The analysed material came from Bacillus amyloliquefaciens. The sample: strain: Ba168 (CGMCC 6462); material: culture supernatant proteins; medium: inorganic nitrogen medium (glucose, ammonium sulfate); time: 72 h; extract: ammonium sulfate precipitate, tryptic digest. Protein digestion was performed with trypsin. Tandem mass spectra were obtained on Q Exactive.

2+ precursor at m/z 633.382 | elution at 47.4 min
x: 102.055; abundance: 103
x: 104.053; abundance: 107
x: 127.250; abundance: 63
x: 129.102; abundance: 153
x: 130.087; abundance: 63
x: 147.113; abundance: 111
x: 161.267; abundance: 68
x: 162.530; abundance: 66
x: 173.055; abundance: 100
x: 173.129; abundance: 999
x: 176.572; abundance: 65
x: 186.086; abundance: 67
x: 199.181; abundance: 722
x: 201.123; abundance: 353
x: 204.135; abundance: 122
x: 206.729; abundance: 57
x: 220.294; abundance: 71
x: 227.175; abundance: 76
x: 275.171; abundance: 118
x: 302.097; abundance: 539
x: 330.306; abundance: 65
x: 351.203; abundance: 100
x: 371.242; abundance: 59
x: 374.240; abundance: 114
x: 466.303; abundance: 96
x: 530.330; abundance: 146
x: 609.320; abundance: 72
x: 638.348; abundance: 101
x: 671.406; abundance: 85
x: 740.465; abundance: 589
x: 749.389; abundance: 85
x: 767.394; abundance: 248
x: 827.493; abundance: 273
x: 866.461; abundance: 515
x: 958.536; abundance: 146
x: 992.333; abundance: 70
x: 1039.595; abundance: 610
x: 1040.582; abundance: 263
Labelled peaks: 147.113 -> y1; 204.135 -> y2; 275.171 -> y3; 374.240 -> y4; 530.330 -> y6; 740.465 -> y8; 1039.595 -> y12; 227.175 -> b2; 129.102 -> y1-18; 130.087 -> y1-17; 199.181 -> a2; 466.303 -> internal PLGVV
Match: IIGGGQPLGVVAGK - very high, 99%
Mods: none; Explained intensity: 38%; Cleavages seen: 7 of 13; Stretches of unproven order: G3-Q6, P7-L8, G9-V10